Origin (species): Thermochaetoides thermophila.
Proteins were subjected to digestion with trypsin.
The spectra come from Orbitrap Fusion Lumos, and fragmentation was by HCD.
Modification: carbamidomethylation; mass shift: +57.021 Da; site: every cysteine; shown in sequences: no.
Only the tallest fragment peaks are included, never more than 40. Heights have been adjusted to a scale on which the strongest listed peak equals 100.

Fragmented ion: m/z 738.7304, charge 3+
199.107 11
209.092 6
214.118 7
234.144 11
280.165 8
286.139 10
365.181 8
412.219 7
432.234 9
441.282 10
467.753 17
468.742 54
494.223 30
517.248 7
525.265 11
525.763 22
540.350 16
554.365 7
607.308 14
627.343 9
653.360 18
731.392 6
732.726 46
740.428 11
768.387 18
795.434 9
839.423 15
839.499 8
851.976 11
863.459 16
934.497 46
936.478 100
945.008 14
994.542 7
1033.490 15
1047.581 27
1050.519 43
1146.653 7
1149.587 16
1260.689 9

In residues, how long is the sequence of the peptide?
It has 20 residues.

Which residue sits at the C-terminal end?
Lysine, i.e. K.

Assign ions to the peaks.
234.144 -> y2 +SK; 525.265 -> y4 +YQ; 653.360 -> y5 +K; 768.387 -> y6 +D; 839.423 -> y7 +A; 936.478 -> y8 +P; 468.742 -> y8++; 1050.519 -> y9 +N; 525.763 -> y9++; 1149.587 -> y10 +V; 731.392 -> y13++ +QAL; 795.434 -> y14++ +K; 851.976 -> y15++ +I; 945.008 -> y17++ +GE; 994.542 -> y18++ +V; 1033.490 -> y9-NH3; 517.248 -> y9-NH3++; 209.092 -> b2-H2O; 365.181 -> b4-H2O; 494.223 -> b5-H2O; 607.308 -> b6-H2O; 863.459 -> b8-H2O; 432.234 -> b8-H2O++; 934.497 -> b9-H2O; 467.753 -> b9-H2O++; 1047.581 -> b10-H2O; 1146.653 -> b11-H2O; 1260.689 -> b12-H2O; 199.107 -> a2; 732.726 -> precursor-H2O+++; 214.118 -> internal VN; 286.139 -> internal VGE; 412.219 -> internal PADK; 441.282 -> internal IKQA

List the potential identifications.
* EPVGEIKQALVNPADKYQSK [99%]